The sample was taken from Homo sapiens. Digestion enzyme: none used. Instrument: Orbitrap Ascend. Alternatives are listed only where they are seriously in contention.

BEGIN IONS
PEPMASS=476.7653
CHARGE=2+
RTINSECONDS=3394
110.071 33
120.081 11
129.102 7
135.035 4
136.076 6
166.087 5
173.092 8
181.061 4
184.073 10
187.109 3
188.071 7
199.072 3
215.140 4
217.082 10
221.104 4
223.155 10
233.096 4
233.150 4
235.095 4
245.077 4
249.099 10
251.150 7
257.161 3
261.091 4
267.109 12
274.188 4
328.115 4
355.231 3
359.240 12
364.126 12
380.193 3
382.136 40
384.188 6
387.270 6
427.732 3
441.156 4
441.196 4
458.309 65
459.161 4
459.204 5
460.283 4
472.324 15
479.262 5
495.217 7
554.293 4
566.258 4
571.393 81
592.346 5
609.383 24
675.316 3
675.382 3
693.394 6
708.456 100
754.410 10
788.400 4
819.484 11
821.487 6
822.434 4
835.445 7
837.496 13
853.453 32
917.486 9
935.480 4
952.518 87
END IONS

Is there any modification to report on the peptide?
No, none to report.

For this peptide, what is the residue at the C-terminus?
Valine, i.e. V.

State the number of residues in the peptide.
It has 8 residues.

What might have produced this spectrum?
DEHIALRV [confident, 99%]

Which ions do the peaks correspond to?
  110.071 immonium H
  217.082 a2
  223.155 int HI-CO
  245.077 b2
  249.099 int EH-H2O
  251.150 int HI
  257.161 y2-NH3
  267.109 int EH
  274.188 y2
  364.126 b3-H2O
  380.193 int EHI
  382.136 b3
  387.270 y3
  458.309 y4
  495.217 b4
  566.258 b5
  571.393 y5
  708.456 y6
  819.484 y7-H2O
  835.445 b7
  837.496 y7
  952.518 precursor

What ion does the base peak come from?
Peak m/z 708.456 -> y6: the last 6 residues (HIALRV), charge 1+.